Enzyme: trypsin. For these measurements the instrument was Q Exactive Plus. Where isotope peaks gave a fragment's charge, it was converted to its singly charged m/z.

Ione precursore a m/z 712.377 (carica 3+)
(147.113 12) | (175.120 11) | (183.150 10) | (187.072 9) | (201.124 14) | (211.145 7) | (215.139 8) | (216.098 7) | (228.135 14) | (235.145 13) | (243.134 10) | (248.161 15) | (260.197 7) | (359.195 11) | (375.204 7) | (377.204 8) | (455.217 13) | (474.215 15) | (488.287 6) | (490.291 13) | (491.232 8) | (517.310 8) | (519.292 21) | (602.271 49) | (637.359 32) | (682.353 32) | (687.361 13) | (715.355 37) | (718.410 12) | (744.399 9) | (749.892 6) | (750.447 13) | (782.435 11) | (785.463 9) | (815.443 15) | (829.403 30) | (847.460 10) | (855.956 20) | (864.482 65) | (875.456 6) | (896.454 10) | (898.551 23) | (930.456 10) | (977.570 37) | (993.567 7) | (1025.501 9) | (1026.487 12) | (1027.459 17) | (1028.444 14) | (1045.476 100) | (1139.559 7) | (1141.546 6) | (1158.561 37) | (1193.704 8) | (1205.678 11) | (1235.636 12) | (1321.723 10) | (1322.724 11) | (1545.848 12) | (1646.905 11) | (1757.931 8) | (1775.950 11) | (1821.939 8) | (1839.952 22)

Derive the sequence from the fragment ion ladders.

In neutral form, the 3+ precursor at m/z 712.377 has a mass of 2134.109 Da.

y series, reading in from the C-terminus, initial value water plus a proton (19.018):
y1 147.113: +128.095 = K
y2 248.161: +101.048 = T
y3 377.204: +129.043 = E
y4 490.291: +113.087 = L/I
y5 637.359: +147.068 = F
y6 750.447: +113.088 = L/I
y7 864.482: +114.035 = N
y8 977.570: +113.088 = L/I
y10 1205.678: +228.108 = tentatively D + L/I, or E + V, or M + P, order unknown
MH+ minus the last y ion: 929.44 = an open gap

b ions in order from the N-terminus, measured from a proton (1.007):
b ion 474.215: +473.208 = an open gap
b ion 602.271: +128.056 = Q
b ion 715.355: +113.084 = L/I
b ion 829.403: +114.048 = N
b ion 930.456: +101.053 = T
b ion 1045.476: +115.020 = D
b ion 1158.561: +113.085 = L/I

Together the steps give [gap 473.208]QLNTDLLNLFLETK, with each open stretch written as its mass. Any L could be I.

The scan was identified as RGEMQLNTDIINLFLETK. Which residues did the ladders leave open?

473.208 = RGEM (calculated 473.206)
Whole peptide: calculated 2134.109 Da, measured 2134.109.

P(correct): 99%
Ions assigned: 147.113 = y1 | 187.072 = internal GE | 215.139 = internal LE-CO | 216.098 = internal NT | 228.135 = internal LN | 243.134 = internal LE | 248.161 = y2 | 359.195 = y3-H2O | 375.204 = internal NLF | 377.204 = y3 | 474.215 = b4 | 488.287 = internal INLF | 490.291 = y4 | 602.271 = b5 | 637.359 = y5 | 687.361 = a6 | 715.355 = b6 | 749.892 = b13++ | 750.447 = y6 | 829.403 = b7 | 847.460 = y7-NH3 | 864.482 = y7 | 930.456 = b8 | 977.570 = y8 | 1027.459 = b9-H2O | 1028.444 = b9-NH3 | 1045.476 = b9 | 1141.546 = b10-NH3 | 1158.561 = b10 | 1205.678 = y10 | 1775.950 = y15-NH3